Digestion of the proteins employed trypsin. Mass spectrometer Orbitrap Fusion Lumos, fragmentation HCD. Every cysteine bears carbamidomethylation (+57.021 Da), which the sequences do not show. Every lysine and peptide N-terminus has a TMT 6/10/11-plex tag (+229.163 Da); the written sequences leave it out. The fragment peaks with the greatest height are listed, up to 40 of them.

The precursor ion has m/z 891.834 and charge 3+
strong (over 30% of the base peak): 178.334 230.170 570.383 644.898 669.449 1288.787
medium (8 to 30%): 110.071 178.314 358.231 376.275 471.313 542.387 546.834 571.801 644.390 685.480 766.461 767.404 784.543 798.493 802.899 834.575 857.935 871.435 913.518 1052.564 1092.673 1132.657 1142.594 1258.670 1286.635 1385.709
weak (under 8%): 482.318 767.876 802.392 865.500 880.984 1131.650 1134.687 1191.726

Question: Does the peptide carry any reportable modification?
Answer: No.

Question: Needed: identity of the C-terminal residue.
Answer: Lysine, written K.

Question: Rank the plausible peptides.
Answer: GALVVEDNDSGVPVEETKK [very high]

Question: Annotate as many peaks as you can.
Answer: 376.275 (y1), 834.575 (y3), 482.318 (y4^2), 1092.673 (y5), 546.834 (y5^2), 1191.726 (y6), 1288.787 (y7), 644.898 (y7^2), 766.461 (y10^2), 880.984 (y12^2), 1052.564 (y15^2), 358.231 (b2), 471.313 (b3), 570.383 (b4), 669.449 (b5), 798.493 (b6), 913.518 (b7), 1142.594 (b9), 1286.635 (b11), 1385.709 (b12), 542.387 (a4), 230.170 (tag ion)

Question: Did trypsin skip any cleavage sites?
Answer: The peptide has 1, after K18.

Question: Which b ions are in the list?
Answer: b2, b3, b4, b5, b6, b7, b9, b11 and b12.